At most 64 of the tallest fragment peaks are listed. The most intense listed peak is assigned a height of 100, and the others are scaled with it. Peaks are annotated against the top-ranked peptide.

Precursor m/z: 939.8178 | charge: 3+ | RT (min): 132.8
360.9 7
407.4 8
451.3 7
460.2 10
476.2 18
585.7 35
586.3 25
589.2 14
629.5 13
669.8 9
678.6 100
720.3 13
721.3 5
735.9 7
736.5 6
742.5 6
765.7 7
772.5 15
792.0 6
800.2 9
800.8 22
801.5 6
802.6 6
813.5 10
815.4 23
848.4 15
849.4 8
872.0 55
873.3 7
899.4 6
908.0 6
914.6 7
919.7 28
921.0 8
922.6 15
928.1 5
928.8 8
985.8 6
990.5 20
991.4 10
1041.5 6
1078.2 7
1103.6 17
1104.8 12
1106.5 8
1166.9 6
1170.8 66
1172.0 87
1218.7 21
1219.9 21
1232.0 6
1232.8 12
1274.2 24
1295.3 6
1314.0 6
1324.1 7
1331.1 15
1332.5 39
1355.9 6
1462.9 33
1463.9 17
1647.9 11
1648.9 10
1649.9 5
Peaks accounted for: y3 629.5; y4 742.5; y5 813.5; y5++ 407.4; y8 1170.8; y8++ 585.7; y10 1355.9; y10++ 678.6; y11++ 735.9; y12++ 800.8; y14++ 914.6; y16++ 985.8; y19++ 1172.0; b2 476.2; b3 589.2; b4 720.3; b5 848.4; b6 919.7; b7 990.5; b8 1103.6; b9 1218.7; b11 1462.9; b13 1647.9; b13-H2O++ 815.4; b4 iso1 721.3; b5 iso1 849.4; b7 iso1 991.4; b8 iso1 1104.8; b11 iso1 1463.9; b13 iso1 1648.9
Assignment: [TMT6plex]-MDLMQAALDEDGQPMEAIK[TMT6plex]PR - 99%
Mods: a TMT 6/10/11-plex tag on the N-terminus and a TMT 6/10/11-plex tag on K19 | Chemical formula: C114[13C]8H203N29[15N]2O38S3 | Explained intensity: 62% | Bond coverage: 14 of 20 | Observed mass: 2816.432 Da

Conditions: In terms of species, the sample is from Paratrimastix pyriformis. The sample: material: cells; tmt channels: differential centrifugation subcellular fractions (LOPIT). The enzyme used for digestion was trypsin. Measured on Orbitrap Fusion (CID). MS2 resolution: low (0.5 m/z tolerance).